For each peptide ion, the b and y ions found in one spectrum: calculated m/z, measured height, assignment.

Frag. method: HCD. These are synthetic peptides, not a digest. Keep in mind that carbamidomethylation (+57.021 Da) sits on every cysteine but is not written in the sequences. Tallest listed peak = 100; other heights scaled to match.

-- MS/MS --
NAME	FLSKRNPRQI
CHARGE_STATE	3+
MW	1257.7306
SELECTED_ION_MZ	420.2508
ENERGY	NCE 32
# m/z;height;ion
261.160;2;b2
392.233;2;y6^2
456.280;3;y7^2
499.796;100;y8^2
500.296;45;b8^2
513.314;5;y4
556.338;55;y9^2
627.357;4;y5

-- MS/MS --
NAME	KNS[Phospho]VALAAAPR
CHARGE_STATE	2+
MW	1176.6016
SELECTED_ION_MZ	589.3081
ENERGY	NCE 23
# m/z;height;ion
175.119;9;y1
243.145;28;b2
272.172;36;y2
343.209;35;y3
410.144;15;b3
414.246;23;y4
485.283;48;y5
598.367;49;y6
669.404;100;y7
693.333;28;b6
764.370;20;b7
768.473;50;y8
835.407;27;b8
906.444;25;b9
935.471;30;y9
1049.514;52;y10

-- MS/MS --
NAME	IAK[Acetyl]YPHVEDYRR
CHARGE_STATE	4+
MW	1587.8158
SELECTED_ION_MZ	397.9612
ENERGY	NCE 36
# m/z;height;ion
175.119;69;y1
185.128;5;b2
247.645;95;y3^2
305.159;2;y4^2
325.498;5;y7^3
355.234;4;b3
357.849;4;y8^3
369.680;3;y5^2
419.214;18;y6^2
487.744;69;y7^2
494.283;20;y3
536.270;100;y8^2
609.310;14;y4
617.802;22;y9^2
702.855;4;y10^2
738.353;10;y5
837.421;12;y6
974.480;5;y7

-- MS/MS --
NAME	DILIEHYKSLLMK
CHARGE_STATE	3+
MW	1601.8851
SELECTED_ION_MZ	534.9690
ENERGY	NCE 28
# m/z;height;ion
147.113;4;y1
229.118;13;b2
278.153;4;y2
342.202;3;b3
510.289;7;y8^2
574.810;11;y9^2
591.353;2;y5
631.352;28;y10^2
687.894;100;y11^2
719.448;1;y6
882.512;2;y7
1019.571;2;y8
1148.613;1;y9

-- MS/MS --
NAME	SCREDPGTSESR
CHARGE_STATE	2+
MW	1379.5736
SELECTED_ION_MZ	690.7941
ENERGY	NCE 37
# m/z;height;ion
175.119;10;y1
248.070;8;b2
262.151;25;y2
404.171;2;b3
478.226;1;y4
533.214;2;b4
567.263;1;y10^2
579.273;2;y5
636.295;2;y6
648.241;85;b5
733.348;100;y7
802.315;2;b7
848.374;5;y8
977.417;2;y9
990.395;2;b9
1119.437;8;b10

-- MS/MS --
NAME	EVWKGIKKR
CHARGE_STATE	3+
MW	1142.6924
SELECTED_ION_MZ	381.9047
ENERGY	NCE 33
# m/z;height;ion
175.119;39;y1
216.158;5;y3^2
229.118;2;b2
272.700;3;y4^2
301.211;21;y5^2
303.214;37;y2
365.258;39;y6^2
431.309;45;y3
458.298;39;y7^2
485.298;1;b8^2
507.832;4;y8^2
544.393;9;y4
601.414;100;y5
729.509;25;y6

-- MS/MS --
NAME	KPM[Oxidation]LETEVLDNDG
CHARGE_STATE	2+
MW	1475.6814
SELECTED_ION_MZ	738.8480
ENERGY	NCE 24
# m/z;height;ion
191.066;7;y2
226.155;2;b2
305.109;17;y3
420.136;20;y4
423.207;3;b7^2
472.742;14;b8^2
486.274;2;b4
529.284;10;b9^2
533.220;20;y5
586.797;14;b10^2
615.317;5;b5
632.289;5;y6
643.818;7;b11^2
701.332;26;b12^2
716.365;6;b6
845.407;34;b7
862.379;2;y8
944.476;100;b8
1057.560;64;b9
1172.587;31;b10
1286.630;4;b11

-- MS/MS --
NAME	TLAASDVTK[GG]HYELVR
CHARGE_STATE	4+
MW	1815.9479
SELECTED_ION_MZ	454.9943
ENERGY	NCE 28
# m/z;height;ion
175.119;6;y1
215.139;26;b2
274.187;2;y2
286.176;6;b3
340.192;2;y5^2
357.213;2;b4
387.212;2;y8^3
387.271;6;y3
408.722;6;y6^2
420.235;5;y9^3
487.588;16;y11^3
501.267;2;b9^2
511.267;13;y12^3
516.314;7;y4
529.791;14;y7^2
534.946;14;y13^3
559.272;4;b6
572.641;3;y14^3
580.315;48;y8^2
629.849;25;y9^2
679.377;13;y5
687.362;31;y10^2
730.878;100;y11^2
766.397;29;y12^2
801.915;8;y13^2
816.436;15;y6
1058.574;2;y7
1159.622;1;y8

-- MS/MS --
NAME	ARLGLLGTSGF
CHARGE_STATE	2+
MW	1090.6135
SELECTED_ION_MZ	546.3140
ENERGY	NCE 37
# m/z;height;ion
166.086;100;y1
223.108;49;y2
228.146;6;b2
256.171;1;b5^2
310.140;11;y3
312.713;2;b6^2
341.230;4;b3
391.748;1;b8^2
398.251;5;b4
511.335;35;b5
624.419;41;b6
681.441;36;b7
782.488;14;b8
869.520;15;b9
926.542;22;b10